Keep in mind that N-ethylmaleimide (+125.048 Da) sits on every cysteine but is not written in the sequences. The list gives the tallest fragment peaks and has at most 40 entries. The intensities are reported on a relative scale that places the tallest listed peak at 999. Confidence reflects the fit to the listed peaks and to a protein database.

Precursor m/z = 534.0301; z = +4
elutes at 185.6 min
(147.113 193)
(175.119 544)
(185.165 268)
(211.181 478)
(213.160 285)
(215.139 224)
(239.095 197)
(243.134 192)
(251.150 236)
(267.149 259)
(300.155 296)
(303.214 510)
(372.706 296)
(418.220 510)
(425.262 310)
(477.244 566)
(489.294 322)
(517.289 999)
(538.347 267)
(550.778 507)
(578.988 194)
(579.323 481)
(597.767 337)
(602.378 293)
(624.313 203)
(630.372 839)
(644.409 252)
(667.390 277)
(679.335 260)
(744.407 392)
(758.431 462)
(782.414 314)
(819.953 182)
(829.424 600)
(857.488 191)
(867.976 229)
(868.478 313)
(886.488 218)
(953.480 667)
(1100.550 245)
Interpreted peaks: y1 +R = 175.119 | y3 +HL = 425.262 | y4 +L = 538.347 | y5 +E = 667.390 | y6 +D = 782.414 | y8 +GN = 953.480 | y8^2 = 477.244 | y9 +F = 1100.550 | y9^2 = 550.778 | y10^2 +F = 624.313 | b3 +RNF = 418.220 | b4 +V = 517.289 | b5 +L = 630.372 | b6 +Q = 758.431 | b7 +Q = 886.488 | y11-18^2 = 679.335 | b7-18 = 868.478 | a4 = 489.294 | a5 = 602.378 | internal VL-28 = 185.165 | internal VL = 213.160 | internal EL-28 = 215.139 | internal EL = 243.134 | internal LH = 251.150
Matches: {"RNFVLQQFFGNDELHLR": "secure, 99%"}
PTMs: none
Monoisotopic mass: 2132.0916 Da
Mass error: -0.1 ppm
Explained intensity: 65%
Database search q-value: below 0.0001
Source protein: Protein virilizer (vir, Q9W1R5)
Measured neutral mass: 2132.091 Da
Order not shown by the fragments: R1-F3, G10-N11, H15-L16

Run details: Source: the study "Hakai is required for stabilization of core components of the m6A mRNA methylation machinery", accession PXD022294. The sample analysed here came from Drosophila melanogaster. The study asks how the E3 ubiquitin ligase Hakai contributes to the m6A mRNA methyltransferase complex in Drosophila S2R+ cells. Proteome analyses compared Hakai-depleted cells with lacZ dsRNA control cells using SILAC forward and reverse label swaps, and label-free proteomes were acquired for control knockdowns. Sample conditions: strain: S2R+; material: cells; genotype: control knockdown (lacZ dsRNA). Proteolytic enzyme: trypsin. Note that the data were acquired on Q Exactive Plus with HCD fragmentation.